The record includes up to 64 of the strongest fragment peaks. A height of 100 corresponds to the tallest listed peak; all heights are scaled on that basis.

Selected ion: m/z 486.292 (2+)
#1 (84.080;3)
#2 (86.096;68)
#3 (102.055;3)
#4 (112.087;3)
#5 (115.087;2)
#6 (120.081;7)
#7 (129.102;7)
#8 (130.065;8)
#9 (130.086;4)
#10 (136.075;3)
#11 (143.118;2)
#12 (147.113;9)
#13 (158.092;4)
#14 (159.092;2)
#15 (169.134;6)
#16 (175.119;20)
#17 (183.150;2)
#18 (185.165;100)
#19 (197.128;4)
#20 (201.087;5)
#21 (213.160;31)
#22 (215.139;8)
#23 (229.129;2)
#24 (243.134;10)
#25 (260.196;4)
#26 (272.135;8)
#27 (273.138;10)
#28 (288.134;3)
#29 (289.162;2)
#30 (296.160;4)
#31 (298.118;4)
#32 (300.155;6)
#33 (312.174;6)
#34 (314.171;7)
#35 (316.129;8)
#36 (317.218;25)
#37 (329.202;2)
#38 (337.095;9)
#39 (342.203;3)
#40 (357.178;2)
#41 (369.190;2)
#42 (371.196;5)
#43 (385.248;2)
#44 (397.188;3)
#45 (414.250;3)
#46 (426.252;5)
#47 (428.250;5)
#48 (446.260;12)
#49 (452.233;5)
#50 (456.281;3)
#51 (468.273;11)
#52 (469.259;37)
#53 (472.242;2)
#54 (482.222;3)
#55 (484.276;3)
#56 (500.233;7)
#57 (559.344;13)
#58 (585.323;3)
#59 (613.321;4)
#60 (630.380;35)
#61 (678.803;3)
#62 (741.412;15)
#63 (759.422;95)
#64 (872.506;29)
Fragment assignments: imm(K-NH3) 84.080, imm(L/I) 86.096, imm(E) 102.055, y1-H2O 129.102, y1-NH3 130.086, y1 147.113, a2 185.165, int EA 201.087, b2 213.160, int LE-CO 215.139, int LE 243.134, y2 260.196, int LEA-H2O 296.160, int LEG 300.155, int LEA 314.171, y3 317.218, b3 342.203, y4-H2O 428.250, y4 446.260, y5 559.344, y6 630.380, y7-H2O 741.412, y7 759.422, y8 872.506
What it could be:
  VLEALEGLK, 99%
Explained intensity: 70%; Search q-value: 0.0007; Order taken from the database: none

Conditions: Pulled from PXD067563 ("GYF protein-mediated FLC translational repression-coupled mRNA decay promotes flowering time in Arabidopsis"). The biological material was derived from Arabidopsis thaliana. Proteolysis: trypsin. Note that the data were acquired on Orbitrap Eclipse with HCD fragmentation.